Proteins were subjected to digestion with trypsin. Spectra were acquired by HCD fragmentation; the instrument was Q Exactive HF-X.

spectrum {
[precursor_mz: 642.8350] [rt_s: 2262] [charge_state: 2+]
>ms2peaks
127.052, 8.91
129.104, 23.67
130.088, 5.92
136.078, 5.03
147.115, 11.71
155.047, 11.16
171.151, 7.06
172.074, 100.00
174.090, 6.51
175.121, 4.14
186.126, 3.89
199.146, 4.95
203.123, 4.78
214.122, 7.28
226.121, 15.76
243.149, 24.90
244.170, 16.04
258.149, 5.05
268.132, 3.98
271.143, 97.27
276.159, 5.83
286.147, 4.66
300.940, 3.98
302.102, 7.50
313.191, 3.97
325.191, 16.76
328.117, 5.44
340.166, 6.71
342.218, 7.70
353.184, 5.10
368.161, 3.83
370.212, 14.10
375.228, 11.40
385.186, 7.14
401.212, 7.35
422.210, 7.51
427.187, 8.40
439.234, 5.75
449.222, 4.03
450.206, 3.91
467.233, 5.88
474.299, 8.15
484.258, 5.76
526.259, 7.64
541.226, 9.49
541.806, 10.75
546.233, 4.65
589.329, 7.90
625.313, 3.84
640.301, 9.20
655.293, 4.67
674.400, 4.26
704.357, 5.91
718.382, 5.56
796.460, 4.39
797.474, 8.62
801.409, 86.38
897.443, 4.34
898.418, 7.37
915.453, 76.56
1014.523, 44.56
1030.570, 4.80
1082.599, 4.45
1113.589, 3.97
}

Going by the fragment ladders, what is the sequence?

The precursor ion at m/z 642.8350 carries charge 2+, so its neutral mass is 1283.655 Da.

Series: y; read from: C-terminus; start: water plus a proton (19.018):
y1 147.115: +128.097 = K
y2 276.159: +129.044 = E
y3 375.228: +99.069 = V
y4 474.299: +99.071 = V
y5 589.329: +115.030 = D
y6 704.357: +115.028 = D
y7 801.409: +97.052 = P
y8 915.453: +114.044 = N
y9 1014.523: +99.070 = V
y10 1113.589: +99.066 = V
Between the last y ion and the whole peptide (MH+): 171.07 = maybe G + N; order not shown

Starting from a proton (1.007), the b series reads from the N-terminus:
b2 172.074: +171.067 = maybe G + N; order not shown
b3 271.143: +99.069 = V
b4 370.212: +99.069 = V
b5 484.258: +114.046 = N

That gives {171.067}VVNPDDVVEK; these steps do not settle the rest.

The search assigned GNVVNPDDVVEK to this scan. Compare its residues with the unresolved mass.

Gap 171.067 -> GN (171.064)
Peptide mass: 1283.636 Da (calculated).

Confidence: 99%
Peak identities: 129.104 [y1-H2O] | 130.088 [y1-NH3] | 147.115 [y1] | 155.047 [b2-NH3] | 171.151 [internal VV-CO] | 172.074 [b2] | 186.126 [internal NV-CO] | 199.146 [internal VV] | 214.122 [internal NV] | 243.149 [a3] | 258.149 [y2-H2O] | 271.143 [b3] | 276.159 [y2] | 313.191 [internal NVV] | 328.117 [internal PDD] | 342.218 [a4] | 353.184 [b4-NH3] | 370.212 [b4] | 375.228 [y3] | 401.212 [y7++] | 427.187 [internal PDDV] | 449.222 [y8-H2O++] | 467.233 [b5-NH3] | 474.299 [y4] | 484.258 [b5] | 526.259 [internal PDDVV] | 589.329 [y5] | 704.357 [y6] | 801.409 [y7] | 897.443 [y8-H2O] | 898.418 [y8-NH3] | 915.453 [y8] | 1014.523 [y9] | 1113.589 [y10]